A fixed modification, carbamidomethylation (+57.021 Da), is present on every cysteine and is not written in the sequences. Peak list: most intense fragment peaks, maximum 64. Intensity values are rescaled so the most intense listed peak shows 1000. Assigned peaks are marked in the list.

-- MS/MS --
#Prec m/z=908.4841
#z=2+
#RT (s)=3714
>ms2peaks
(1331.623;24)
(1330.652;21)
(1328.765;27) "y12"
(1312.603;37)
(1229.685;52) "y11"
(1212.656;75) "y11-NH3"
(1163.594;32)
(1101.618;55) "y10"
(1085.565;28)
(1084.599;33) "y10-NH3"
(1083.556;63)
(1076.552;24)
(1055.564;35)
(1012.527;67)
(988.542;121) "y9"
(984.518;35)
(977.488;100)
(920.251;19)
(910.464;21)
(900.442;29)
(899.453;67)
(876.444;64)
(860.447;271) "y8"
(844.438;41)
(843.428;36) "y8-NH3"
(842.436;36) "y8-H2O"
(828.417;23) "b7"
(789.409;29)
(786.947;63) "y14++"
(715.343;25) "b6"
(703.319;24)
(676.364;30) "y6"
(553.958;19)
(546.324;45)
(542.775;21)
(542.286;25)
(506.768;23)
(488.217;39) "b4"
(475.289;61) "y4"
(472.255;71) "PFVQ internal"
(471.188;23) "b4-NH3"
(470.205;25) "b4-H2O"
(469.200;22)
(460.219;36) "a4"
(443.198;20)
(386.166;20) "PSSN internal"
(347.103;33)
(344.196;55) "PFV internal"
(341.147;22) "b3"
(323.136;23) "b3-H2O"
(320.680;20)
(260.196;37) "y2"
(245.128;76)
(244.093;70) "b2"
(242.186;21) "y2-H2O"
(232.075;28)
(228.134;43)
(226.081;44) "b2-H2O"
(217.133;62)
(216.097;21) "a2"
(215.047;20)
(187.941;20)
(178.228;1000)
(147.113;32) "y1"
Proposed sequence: ENPFVQLKPSSNTNLK
Est. probability: 0.99
Elemental formula: C80H130N22O26 | Precursor mass error: +0.5 ppm | Explained intensity: 39% | Backbone bonds with an ion: 11 of 15 | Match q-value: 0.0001 | Order not fixed by the main ion series: E1-N2, P9-S10, S11-N12, T13-N14

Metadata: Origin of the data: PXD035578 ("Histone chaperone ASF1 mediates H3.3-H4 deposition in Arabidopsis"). Species: Arabidopsis thaliana. Sample details: strain: Col-0; method: IP-MS, 140 min gradient, Orbitrap. Proteins were subjected to digestion with trypsin. Fragmentation by HCD.